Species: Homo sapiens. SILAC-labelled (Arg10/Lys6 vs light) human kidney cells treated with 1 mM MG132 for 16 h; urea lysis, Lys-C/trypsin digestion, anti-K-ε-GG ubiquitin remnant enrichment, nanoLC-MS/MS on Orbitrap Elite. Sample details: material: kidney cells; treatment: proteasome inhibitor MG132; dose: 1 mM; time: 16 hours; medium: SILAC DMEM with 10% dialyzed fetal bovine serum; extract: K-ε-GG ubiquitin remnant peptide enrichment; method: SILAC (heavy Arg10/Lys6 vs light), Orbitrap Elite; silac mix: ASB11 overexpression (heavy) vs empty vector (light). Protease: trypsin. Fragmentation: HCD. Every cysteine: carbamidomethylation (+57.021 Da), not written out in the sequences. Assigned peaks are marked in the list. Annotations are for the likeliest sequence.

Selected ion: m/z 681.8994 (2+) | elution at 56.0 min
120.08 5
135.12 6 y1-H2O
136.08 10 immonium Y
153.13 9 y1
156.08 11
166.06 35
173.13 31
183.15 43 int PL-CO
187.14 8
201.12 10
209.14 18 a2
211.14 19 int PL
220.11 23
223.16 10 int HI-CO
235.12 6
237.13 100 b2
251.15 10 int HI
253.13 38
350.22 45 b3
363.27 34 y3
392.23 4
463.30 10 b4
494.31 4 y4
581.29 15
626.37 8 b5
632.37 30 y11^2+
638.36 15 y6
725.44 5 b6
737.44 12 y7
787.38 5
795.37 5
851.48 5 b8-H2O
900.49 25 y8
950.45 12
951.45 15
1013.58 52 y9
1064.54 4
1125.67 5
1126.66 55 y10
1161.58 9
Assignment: VHILYVGSMPLK[Label:13C(6)]
ID confidence: 0.99
Calculated mass: 1361.7837 Da
Mass error: +0.4 ppm
Bond coverage: 9 of 11